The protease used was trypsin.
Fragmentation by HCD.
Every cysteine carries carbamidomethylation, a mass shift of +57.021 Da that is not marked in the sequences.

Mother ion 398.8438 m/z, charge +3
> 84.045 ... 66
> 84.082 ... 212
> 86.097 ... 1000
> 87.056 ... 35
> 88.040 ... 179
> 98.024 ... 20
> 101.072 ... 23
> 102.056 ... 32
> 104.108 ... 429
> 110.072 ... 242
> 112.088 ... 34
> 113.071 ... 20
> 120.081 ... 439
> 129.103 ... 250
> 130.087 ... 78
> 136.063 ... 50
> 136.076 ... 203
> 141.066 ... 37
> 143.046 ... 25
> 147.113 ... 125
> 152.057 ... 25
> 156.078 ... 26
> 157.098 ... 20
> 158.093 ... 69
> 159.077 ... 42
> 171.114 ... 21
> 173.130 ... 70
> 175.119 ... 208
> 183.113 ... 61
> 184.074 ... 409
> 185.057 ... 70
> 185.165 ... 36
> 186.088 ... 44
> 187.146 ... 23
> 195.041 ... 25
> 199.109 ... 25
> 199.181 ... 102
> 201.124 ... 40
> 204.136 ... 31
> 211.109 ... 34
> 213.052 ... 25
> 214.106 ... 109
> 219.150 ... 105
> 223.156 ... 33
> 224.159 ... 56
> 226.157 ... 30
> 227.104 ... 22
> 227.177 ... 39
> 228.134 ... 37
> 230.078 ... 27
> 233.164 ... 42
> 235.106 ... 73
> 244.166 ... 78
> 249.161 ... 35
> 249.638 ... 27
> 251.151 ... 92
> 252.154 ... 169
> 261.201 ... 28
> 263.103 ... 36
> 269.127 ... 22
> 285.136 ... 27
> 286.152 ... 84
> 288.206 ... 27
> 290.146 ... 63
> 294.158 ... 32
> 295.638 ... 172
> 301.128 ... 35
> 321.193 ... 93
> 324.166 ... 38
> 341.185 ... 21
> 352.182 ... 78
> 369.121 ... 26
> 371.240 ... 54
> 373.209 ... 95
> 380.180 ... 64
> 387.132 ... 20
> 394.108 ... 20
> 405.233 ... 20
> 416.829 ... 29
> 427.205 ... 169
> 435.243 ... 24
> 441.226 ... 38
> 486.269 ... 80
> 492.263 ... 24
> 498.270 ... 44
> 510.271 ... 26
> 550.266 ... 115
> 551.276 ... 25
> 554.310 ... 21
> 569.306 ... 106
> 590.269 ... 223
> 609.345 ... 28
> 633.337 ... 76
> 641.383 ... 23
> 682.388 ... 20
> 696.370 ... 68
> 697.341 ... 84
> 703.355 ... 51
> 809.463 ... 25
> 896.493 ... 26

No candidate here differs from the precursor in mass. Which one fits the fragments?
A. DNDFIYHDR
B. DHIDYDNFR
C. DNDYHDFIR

DNDFIYHDR, labeled A. b and y ions matched to peaks: 9 for A, 1 for B and 3 for C.

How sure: 99%
Identified fragments: L/I immonium = 86.097, N immonium = 87.056, a1 = 88.040, H immonium = 110.072, R-NH3 immonium = 112.088, F immonium = 120.081, Y immonium = 136.076, y1-NH3 = 158.093, y1 = 175.119, b2-NH3 = 213.052, y3++ = 214.106, b2 = 230.078, y2 = 290.146, y4++ = 295.638, y5++ = 352.182, y3 = 427.205, y4 = 590.269, y5 = 703.355